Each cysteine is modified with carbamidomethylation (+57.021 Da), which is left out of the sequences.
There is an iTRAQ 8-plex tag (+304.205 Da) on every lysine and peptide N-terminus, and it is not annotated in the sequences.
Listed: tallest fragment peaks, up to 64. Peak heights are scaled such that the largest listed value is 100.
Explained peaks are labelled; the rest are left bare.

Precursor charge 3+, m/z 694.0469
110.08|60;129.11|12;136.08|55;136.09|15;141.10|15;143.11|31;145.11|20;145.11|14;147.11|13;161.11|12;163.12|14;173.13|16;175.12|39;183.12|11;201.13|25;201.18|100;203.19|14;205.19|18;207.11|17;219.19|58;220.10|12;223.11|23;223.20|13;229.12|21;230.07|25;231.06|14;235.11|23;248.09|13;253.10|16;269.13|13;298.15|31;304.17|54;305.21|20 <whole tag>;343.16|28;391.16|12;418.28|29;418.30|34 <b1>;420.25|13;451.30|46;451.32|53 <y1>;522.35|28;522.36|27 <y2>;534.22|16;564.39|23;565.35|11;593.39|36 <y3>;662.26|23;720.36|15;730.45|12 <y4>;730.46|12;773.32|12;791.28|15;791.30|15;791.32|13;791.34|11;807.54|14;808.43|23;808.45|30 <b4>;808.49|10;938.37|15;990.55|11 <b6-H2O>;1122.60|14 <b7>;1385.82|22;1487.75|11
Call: LFQDISNLDHAAK 90%
PTMs: only the fixed ones | Molecular formula: C79[13C]14H150N24[15N]2O27 | Precursor error: -18.5 ppm | Explained intensity: 16% | Bond coverage: 7 of 12 | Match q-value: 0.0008 | Precursor neutral mass: 2079.119 Da | Stretches of unproven order: F2-D4, I5-N7, L8-D9

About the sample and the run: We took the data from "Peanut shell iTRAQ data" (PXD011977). Origin (species): Arachis hypogaea. Sample conditions: run type: fraction series; material: shell; extract: high-pH reversed-phase peptide fraction; itraq channels: mixed treatment conditions. Digestion was done with trypsin. Instrument used: TripleTOF 5600.